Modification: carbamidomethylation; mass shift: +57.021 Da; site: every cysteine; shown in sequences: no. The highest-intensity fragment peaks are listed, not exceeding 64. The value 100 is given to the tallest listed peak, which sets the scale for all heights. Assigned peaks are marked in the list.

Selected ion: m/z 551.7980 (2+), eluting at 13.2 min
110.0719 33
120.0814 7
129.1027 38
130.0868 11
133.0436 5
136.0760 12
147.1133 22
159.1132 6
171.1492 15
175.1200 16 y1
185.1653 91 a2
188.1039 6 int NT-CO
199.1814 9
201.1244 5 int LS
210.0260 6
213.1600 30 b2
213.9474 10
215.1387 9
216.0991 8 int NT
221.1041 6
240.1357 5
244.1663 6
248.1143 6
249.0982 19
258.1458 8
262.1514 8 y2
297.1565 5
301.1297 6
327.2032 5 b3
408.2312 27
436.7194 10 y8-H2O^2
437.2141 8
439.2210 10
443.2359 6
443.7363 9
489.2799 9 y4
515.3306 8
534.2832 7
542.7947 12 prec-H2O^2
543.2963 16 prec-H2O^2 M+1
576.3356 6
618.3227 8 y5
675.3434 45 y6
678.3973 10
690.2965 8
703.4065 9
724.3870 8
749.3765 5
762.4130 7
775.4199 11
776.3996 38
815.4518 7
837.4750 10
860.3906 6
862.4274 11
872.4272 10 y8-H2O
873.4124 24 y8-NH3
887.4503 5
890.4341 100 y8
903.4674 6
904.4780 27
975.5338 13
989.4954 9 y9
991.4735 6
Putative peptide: LVNTGENLSR, 99%
Modified residues: none | Calculated monoisotopic mass: 1101.5778 Da | Share of listed intensity explained: 45% | Backbone bonds with an ion: 8 of 9 | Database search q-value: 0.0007 | Measured neutral mass: 1101.581 Da | Order not fixed by the main ion series: N7-L8

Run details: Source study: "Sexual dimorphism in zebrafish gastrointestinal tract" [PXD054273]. Sample: Danio rerio. The sample: material: gastrointestinal tract. Digestion protease: trypsin. Tandem mass spectra were obtained on Q Exactive HF by means of HCD fragmentation.